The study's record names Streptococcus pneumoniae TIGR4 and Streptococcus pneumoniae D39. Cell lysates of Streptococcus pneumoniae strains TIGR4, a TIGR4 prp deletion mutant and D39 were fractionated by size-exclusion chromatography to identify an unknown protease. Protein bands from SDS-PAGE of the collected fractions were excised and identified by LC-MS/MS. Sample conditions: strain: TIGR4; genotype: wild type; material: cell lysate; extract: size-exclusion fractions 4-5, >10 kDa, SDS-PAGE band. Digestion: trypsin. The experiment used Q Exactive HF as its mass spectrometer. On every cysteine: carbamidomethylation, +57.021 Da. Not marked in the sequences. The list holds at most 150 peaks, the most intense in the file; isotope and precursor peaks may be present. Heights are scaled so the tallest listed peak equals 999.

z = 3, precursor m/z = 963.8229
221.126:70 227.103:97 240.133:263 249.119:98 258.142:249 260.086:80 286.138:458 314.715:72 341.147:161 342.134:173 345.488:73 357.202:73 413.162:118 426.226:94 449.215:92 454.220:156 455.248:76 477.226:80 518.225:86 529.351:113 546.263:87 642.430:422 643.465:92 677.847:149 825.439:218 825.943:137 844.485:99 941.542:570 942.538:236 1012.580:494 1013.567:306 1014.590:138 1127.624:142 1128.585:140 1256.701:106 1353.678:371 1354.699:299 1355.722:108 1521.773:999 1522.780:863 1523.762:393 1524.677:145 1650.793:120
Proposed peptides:
- DGLYSVETFVEKPAPEDAPSDLAIIGR, probable, 90%
Calculated monoisotopic mass: 2888.4444 Da
Precursor error: +0.9 ppm
Bonds covered: 10 of 26
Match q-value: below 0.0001
Source protein: UTP--glucose-1-phosphate uridylyltransferase (cap4C, P58313)
Precursor neutral mass: 2888.447 Da
Residues the ladder does not order: D1-L3, Y4-E11, P13-A14, P15-E16, S20-D21, A23-R27
Peak annotations: 227.10 -> int(PE); 258.14 -> a3; 286.14 -> b3; 518.23 -> b5-H2O; 529.35 -> y5; 642.43 -> y6; 825.44 -> y16²⁺; 825.94 -> y16²⁺ 13C; 844.49 -> y8; 941.54 -> y9; 942.54 -> y9 13C; 1012.58 -> y10; 1127.62 -> y11; 1353.68 -> y13; 1521.77 -> y15; 1522.78 -> y15 13C